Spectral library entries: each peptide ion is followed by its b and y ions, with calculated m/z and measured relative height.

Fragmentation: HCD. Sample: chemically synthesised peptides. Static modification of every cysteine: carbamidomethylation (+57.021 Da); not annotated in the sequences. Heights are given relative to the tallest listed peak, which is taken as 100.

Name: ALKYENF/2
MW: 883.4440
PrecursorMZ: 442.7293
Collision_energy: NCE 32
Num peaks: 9
166.086 100 y1
185.128 19 b2
280.129 16 y2
313.223 12 b3
476.287 29 b4
605.329 21 b5
700.330 47 y5
719.372 10 b6
813.414 6 y6

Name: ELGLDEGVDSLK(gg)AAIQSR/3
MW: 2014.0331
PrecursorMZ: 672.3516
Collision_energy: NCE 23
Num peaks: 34
175.119 2 y1
243.134 15 b2
262.151 5 y2
287.669 2 y5++
300.155 6 b3
323.188 2 y6++
390.210 13 y3
413.239 4 b4
444.257 26 y7++
500.799 3 y8++
503.294 23 y4
528.266 1 b5
544.315 7 y9++
574.331 23 y5
601.828 14 y10++
645.368 40 y6
651.362 5 y11++
657.309 2 b6
679.873 35 y12++
685.844 2 b12++
721.362 1 b13++
744.394 31 y13++
756.881 2 b14++
801.908 100 y14++
813.399 3 b8
858.450 8 y15++
877.452 2 b16++
886.961 96 y16++
928.426 2 b9
943.503 2 y17++
1015.458 2 b10
1087.622 2 y9
1128.542 3 b11
1202.649 2 y10

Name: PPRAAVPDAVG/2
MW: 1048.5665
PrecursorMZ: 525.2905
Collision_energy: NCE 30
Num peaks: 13
175.108 19 y2
246.145 2 y3
296.682 3 b6++
345.208 3 b7++
402.722 42 b8++
438.240 100 b9++
458.225 10 y5
487.775 13 b10++
493.288 2 b5
592.357 32 b6
804.436 19 b8
875.473 65 b9
952.521 2 y10